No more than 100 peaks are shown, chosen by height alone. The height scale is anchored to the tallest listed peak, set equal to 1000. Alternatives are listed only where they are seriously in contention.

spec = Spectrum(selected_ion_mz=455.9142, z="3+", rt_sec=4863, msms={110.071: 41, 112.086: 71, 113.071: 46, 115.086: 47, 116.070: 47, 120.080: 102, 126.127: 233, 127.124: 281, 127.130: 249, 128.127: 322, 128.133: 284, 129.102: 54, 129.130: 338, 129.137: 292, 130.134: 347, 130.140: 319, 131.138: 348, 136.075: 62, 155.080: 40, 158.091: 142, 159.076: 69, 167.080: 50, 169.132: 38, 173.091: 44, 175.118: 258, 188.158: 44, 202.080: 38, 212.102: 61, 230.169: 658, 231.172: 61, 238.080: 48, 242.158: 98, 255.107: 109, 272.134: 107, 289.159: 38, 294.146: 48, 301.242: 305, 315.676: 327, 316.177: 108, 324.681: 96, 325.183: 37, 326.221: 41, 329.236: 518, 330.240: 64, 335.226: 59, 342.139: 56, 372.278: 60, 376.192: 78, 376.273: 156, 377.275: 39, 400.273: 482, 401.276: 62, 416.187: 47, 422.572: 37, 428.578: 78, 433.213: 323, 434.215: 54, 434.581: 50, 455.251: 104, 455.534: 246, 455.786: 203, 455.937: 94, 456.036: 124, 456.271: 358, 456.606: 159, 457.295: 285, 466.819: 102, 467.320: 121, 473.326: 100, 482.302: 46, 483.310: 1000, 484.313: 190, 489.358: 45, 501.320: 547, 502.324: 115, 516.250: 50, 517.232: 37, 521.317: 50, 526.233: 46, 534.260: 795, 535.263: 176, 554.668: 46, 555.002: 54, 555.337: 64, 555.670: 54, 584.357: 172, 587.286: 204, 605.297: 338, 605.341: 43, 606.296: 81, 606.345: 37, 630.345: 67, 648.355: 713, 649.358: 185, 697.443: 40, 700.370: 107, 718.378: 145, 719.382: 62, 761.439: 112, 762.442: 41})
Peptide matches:
1) (tmt)-VATM(ox)LATGSNR | 99%
PTMs: a TMT 6/10/11-plex tag on the N-terminus and oxidation on M4 | Molecular formula: C53[13C]4H101N16[15N]O19S | Calculated monoisotopic mass: 1364.7285 Da | Matched intensity: 74% | Cleavages seen: 10 of 10 | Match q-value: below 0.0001 | Neutral mass: 1364.721 Da | Order not shown by the fragments: none
Marked peaks: 112.086 is immonium R-NH3, 126.127 is tag reporter, 127.124 is tag reporter, 127.130 is tag reporter, 128.127 is tag reporter, 128.133 is tag reporter, 129.130 is tag reporter, 129.137 is tag reporter, 130.134 is tag reporter, 130.140 is tag reporter, 131.138 is tag reporter, 155.080 is int. AT-H2O, 158.091 is y1-NH3, 159.076 is int. TG, 173.091 is int. AT, 175.118 is y1, 202.080 is int. SN, 230.169 is whole tag, 231.172 is whole tag isotope, 272.134 is y2-NH3, 289.159 is y2, 294.146 is y6-H2O++, 301.242 is a1, 329.236 is b1, 330.240 is b1 isotope, 372.278 is a2, 376.192 is y3, 400.273 is b2, 401.276 is b2 isotope, 416.187 is y4-NH3, 433.213 is y4, 434.215 is y4 isotope, 434.581 is prec-CH4SO+++, 473.326 is a3, 483.310 is b3-H2O, 484.313 is b3-H2O isotope, 501.320 is b3, 502.324 is b3 isotope, 516.250 is y5-H2O, 517.232 is y5-NH3, 534.260 is y5, 535.263 is y5 isotope, 584.357 is b4-CH4SO, 587.286 is y6-H2O, 605.297 is y6, 606.296 is y6 isotope, 630.345 is b4-H2O, 648.355 is b4, 649.358 is b4 isotope, 697.443 is b5-CH4SO, 700.370 is y7-H2O, 718.378 is y7, 719.382 is y7 isotope, 761.439 is b5, 762.442 is b5 isotope

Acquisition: Species listed for the study: Mus musculus and Rattus norvegicus. The proteins underwent trypsin digestion. Acquired on Q Exactive HF.